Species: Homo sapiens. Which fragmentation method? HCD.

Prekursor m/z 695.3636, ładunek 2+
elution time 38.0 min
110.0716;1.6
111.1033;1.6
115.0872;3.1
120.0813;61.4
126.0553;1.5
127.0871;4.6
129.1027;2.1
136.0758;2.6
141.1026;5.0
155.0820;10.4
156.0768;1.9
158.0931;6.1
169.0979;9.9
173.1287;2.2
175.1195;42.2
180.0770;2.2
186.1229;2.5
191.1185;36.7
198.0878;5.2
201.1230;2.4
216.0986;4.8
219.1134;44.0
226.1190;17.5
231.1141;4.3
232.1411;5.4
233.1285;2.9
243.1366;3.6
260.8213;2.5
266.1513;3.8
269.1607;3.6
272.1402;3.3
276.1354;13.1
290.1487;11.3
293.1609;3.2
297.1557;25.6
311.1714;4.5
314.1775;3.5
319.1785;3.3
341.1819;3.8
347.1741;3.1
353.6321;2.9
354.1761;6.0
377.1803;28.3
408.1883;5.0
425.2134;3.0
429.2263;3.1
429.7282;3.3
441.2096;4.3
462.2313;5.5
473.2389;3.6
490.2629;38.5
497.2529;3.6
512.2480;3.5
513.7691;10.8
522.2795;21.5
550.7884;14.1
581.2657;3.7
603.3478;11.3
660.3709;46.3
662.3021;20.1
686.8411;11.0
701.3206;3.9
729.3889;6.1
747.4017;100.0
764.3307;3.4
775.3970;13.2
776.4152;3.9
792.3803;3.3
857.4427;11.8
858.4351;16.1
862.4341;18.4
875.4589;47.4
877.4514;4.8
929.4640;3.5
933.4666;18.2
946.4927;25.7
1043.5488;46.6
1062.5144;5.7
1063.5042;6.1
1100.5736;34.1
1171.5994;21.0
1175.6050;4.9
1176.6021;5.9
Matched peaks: 175.1195 (y1 +R); 377.1803 (y3 +SD); 490.2629 (y4 +L); 603.3478 (y5 +I); 660.3709 (y6 +G); 747.4017 (y7 +S); 875.4589 (y8 +Q); 946.4927 (y9 +A); 1043.5488 (y10 +P); 522.2795 (y10 2+); 550.7884 (y11 2+ +G); 1171.5994 (y12 +A); 219.1134 (b2 +FA); 290.1487 (b3 +A); 347.1741 (b4 +G); 1100.5736 (b12); 158.0931 (y1-NH3); 473.2389 (y4-NH3); 729.3889 (y7-H2O); 857.4427 (y8-H2O); 858.4351 (y8-NH3); 429.2263 (y8-H2O 2+); 929.4640 (y9-NH3); 513.7691 (y10-NH3 2+); 272.1402 (b3-H2O); 497.2529 (b6-H2O); 191.1185 (a2); 319.1785 (a4); 686.8411 (precursor-NH3 2+); 127.0871 (internal-GP-CO); 141.1026 (internal-PA-CO); 155.0820 (internal-GP); 169.0979 (internal-PA); 173.1287 (internal-LS-CO); 198.0878 (internal-QS-H2O); 201.1230 (internal-LS); 216.0986 (internal-QS); 226.1190 (internal-AGP); 297.1557 (internal-PAQ); 354.1761 (internal-GPAQ); 441.2096 (internal-PAQSG); 120.0813 (immonium F); 429.7282 (y8-H2O 2+ iso1)
Assignment: FAAGPAQSGILSDR
How sure: 0.99
Chemical formula: C60H96N18O20 | Mass error: +5.6 ppm | Backbone bonds with an ion: 12 of 13 | Taxon: Homo sapiens | Neutral mass: 1388.713 Da | Stretches of unproven order: F1-A2